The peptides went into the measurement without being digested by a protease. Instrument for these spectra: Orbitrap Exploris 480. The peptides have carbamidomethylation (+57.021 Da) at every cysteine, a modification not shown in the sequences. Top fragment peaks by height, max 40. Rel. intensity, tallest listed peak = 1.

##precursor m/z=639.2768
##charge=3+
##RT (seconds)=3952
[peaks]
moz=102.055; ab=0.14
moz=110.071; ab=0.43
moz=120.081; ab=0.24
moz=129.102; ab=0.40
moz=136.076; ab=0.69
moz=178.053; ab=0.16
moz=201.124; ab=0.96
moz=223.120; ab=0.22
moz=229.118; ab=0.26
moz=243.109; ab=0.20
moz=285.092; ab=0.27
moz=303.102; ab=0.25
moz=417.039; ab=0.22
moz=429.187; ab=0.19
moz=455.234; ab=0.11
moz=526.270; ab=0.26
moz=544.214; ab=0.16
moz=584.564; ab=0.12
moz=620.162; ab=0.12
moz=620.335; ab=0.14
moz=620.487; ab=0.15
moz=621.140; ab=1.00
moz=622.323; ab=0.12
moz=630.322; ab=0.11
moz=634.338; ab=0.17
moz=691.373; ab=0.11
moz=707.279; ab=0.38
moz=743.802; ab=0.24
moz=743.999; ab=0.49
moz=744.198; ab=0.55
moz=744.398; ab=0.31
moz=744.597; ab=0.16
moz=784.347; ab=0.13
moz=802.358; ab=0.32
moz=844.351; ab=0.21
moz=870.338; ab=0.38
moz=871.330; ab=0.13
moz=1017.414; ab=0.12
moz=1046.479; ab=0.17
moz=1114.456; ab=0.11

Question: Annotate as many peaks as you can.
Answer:
201.124,a2
136.076,Imm-Y
110.071,Imm-H
707.279,y5
870.338,y6
802.358,b7
229.118,b2
120.081,Imm-F
844.351,y13++
243.109,y2
429.187,y3
1046.479,b9
544.214,y4
102.055,Imm-E
784.347,b7-H2O
1017.414,y7
1114.456,y8

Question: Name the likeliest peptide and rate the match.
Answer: DLEDKNSPFYYDWHS
Est. probability: 0.99

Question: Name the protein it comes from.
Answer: FXYD domain-containing ion transport regulator 3 (FXYD3, Q14802), residues 22 to 36.

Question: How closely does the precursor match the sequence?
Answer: Calculated m/z 639.2760 implies an error of +1.3 ppm.

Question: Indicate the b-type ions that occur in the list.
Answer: b2, b7 and b9.